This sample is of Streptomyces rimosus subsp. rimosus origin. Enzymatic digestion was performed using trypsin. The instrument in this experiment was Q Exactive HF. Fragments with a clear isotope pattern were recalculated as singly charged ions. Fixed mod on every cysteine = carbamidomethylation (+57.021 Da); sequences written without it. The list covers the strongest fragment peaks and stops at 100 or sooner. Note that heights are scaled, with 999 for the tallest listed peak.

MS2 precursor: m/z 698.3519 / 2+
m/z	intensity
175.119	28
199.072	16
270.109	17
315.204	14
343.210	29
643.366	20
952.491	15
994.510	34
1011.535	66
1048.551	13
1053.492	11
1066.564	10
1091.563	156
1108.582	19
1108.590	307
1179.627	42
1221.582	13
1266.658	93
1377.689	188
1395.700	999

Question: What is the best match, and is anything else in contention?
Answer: ESAPPAAESGRPAR - very strong

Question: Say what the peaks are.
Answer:
ion	m/z
y1	175.12
y3	343.21
y6	643.37
y10	1011.54
y11	1108.59
y12	1179.63
y13	1266.66
b11	1053.49
b13	1221.58
y10-NH3	994.51
y11-NH3	1091.56
b2-H2O	199.07
b3-H2O	270.11
precursor	1395.70

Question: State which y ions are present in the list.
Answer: y1, y3, y6, y10, y11, y12 and y13.